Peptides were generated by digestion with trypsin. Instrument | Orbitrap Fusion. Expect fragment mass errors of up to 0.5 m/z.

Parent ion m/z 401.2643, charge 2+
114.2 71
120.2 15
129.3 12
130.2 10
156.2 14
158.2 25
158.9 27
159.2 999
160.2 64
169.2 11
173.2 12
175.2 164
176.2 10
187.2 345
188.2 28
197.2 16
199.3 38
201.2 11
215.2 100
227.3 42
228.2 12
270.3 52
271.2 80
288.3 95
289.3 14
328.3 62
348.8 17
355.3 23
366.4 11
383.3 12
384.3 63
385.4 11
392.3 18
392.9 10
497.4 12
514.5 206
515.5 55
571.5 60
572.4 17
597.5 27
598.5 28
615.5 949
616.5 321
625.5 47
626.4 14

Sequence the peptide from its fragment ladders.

The precursor at m/z 401.2643, charge 2+, has a neutral mass of 800.514 Da.

Start at 19.018 (water plus a proton) and follow the y series from the C-terminus:
y1 175.2: +156.2 = R
y? 514.5: +339.3 = residues not identified by this step
y? 615.5: +101.0 = T
How far from the last y ion to MH+? 186.0 = tentatively W, or A + D, or E + G, or S + V, order unknown

From these steps alone: (186.0 Da)T(339.3 Da)R.

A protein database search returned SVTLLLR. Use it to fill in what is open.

The gap of 186.0 is SV, calculated 186.100.
The gap of 339.3 is LLL, calculated 339.252.
Peptide mass: 800.512 Da (calculated).

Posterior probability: 98%
Fragment annotation:
y1-NH3 158.2
a2 159.2
y1 175.2
b2 187.2
y2-NH3 or b3-NH3 271.2
b3 or y2 288.3
y4 514.5
y4 iso1 515.5
y5-H2O 597.5
y5-NH3 598.5
y5 615.5
y5 iso1 616.5